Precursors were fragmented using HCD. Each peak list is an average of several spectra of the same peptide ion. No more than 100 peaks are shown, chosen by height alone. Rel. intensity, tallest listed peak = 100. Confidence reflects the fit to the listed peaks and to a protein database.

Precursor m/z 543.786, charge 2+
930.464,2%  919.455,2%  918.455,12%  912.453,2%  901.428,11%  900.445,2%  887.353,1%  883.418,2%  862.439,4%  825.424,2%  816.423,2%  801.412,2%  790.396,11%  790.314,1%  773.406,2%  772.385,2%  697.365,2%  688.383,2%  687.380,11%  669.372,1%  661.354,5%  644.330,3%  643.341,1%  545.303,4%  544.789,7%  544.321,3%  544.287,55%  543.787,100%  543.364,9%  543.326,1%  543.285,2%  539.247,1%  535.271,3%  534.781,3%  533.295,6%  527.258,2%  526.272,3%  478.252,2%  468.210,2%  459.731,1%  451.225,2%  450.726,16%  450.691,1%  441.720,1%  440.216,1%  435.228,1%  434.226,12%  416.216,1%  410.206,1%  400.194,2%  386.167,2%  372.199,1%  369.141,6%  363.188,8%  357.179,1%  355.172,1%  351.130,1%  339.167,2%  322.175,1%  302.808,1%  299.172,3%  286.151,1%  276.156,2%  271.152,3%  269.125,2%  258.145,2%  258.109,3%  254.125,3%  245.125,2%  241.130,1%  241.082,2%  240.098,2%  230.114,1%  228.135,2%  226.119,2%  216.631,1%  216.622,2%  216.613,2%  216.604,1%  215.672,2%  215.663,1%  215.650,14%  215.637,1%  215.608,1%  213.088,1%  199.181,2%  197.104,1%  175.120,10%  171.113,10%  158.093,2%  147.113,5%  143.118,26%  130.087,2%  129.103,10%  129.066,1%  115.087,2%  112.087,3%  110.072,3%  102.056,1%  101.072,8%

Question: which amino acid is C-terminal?
Arginine, written R.

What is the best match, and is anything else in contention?
GGREPSLQSR
Certainty: 99%
Alternatives: nothing close

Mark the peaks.
immonium Q (101.07), immonium E (102.06), immonium R-NH3 (112.09), y1-NH3+ (158.09), y1+ (175.12), y2-NH3+ (245.13), b3-NH3+ (254.13), b3+ (271.15), y3-H2O+ (372.20), b4+ (400.19), y8-NH3++ (478.25), prec-H2O++ (534.78), prec-NH3++ (535.27), prec++ (543.79), prec++ iso1 (544.29), prec++ iso2 (544.79), y6-H2O+ (669.37), y6+ (687.38), y6+ iso1 (688.38), b7+ (697.37), y7+ (816.42), b8+ (825.42), b9+ (912.45)

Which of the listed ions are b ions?
b3, b4, b7, b8 and b9.